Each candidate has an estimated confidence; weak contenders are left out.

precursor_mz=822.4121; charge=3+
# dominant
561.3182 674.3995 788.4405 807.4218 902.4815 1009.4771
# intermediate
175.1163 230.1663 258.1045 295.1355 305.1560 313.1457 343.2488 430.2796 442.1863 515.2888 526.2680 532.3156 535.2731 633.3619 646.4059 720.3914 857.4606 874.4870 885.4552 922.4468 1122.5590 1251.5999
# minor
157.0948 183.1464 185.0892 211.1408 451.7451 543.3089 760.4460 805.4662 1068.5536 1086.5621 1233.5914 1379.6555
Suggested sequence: [+229.1629]-ISMINNPSQEISDSSTPIFR (prob. 99%)
Modified residues: a TMT 6/10/11-plex tag on the N-terminus
Formula: C103[13C]4H174N27[15N]O36S
Calculated mass: 2464.2471 Da
Precursor error: -13.2 ppm
Bond coverage: 16 of 19
Protein's organism: Mus musculus
Order taken from the database: P7-S8, P17-F19
Explained peaks:
ion	m/z
int PS-CO	157.0948
y1	175.1163
int PI-CO	183.1464
int PS	185.0892
int PI	211.1408
cleaved tag	230.1663
int QE	258.1045
int PSQ-H2O	295.1355
y2-NH3	305.1560
int PSQ	313.1457
b1	343.2488
b2	430.2796
int PSQE	442.1863
y4-NH3	515.2888
y4	532.3156
b3-H2O	543.3089
b3	561.3182
y5	633.3619
a4	646.4059
b4	674.3995
y6	720.3914
a5	760.4460
b5	788.4405
y7	807.4218
a6	874.4870
b6-NH3	885.4552
b6	902.4815
y8	922.4468
y9	1009.4771
b8-H2O	1068.5536
b8	1086.5621
y10	1122.5590
y11-H2O	1233.5914
y11	1251.5999
y12	1379.6555

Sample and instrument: This one is from Mus musculus. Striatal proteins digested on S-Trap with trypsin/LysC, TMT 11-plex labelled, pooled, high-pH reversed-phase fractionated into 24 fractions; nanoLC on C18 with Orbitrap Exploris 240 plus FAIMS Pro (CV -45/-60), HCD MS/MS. The sample: run type: fraction series; material: striatum; mixed conditions: vehicle + L-dopa and sitagliptin + L-dopa; fraction: fraction 05. Enzymatic digestion was performed using trypsin. Acquisition: HCD on Orbitrap Exploris 240.